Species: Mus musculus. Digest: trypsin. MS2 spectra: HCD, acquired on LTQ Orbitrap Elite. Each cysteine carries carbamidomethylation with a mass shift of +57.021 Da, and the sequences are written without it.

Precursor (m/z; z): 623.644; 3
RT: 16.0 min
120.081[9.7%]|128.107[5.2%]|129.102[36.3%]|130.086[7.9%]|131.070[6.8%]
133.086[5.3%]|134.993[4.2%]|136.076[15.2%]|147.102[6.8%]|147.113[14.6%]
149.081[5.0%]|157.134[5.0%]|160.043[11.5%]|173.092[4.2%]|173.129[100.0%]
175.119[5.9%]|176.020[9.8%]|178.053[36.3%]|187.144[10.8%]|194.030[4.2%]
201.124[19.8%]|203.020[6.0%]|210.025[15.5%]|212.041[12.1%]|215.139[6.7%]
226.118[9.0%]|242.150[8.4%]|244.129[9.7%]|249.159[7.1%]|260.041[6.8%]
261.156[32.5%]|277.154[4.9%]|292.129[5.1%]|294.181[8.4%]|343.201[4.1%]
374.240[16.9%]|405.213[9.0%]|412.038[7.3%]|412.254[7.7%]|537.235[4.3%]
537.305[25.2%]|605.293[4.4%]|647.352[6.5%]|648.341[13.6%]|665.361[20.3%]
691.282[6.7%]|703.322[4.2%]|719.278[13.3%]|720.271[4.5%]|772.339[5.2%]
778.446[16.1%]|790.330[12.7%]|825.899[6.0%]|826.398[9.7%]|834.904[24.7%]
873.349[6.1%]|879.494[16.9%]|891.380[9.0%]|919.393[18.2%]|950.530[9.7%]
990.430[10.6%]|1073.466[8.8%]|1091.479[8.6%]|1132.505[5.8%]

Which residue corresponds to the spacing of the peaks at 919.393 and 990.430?
Delta = 71.037; match: alanine (A) (residue mass 71.037).

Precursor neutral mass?
Evaluating 3 × (m/z − 1.00728) gives 1867.910 Da.

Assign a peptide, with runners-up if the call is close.
TVGRECSEATLQYLNK
Certainty: firm

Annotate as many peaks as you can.
173.129 [a2] | 129.102 [y1-H2O] | 261.156 [y2] | 537.305 [y4] | 834.904 [y14^2] | 665.361 [y5] | 201.124 [b2] | 919.393 [b8] | 374.240 [y3] | 879.494 [y7] | 778.446 [y6] | 136.076 [immonium Y] | 147.113 [y1] | 648.341 [y5-NH3] | 187.144 [internal TL-CO] | 990.430 [b9] | 950.530 [y8] | 244.129 [y2-NH3] | 826.398 [y14-NH3^2] | 405.213 [internal LQY] | 1073.466 [b10-H2O] | 1091.479 [b10] | 242.150 [internal LQ] | 130.086 [y1-NH3] | 249.159 [internal YL-CO] | 215.139 [internal TL] | 825.899 [y14-H2O^2] | 772.339 [b7-H2O] | 292.129 [internal QY] | 277.154 [internal YL] | 537.235 [b10-H2O^2] | 173.092 [internal AT] | 703.322 [b6]

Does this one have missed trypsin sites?
Uncut after R4; total 1.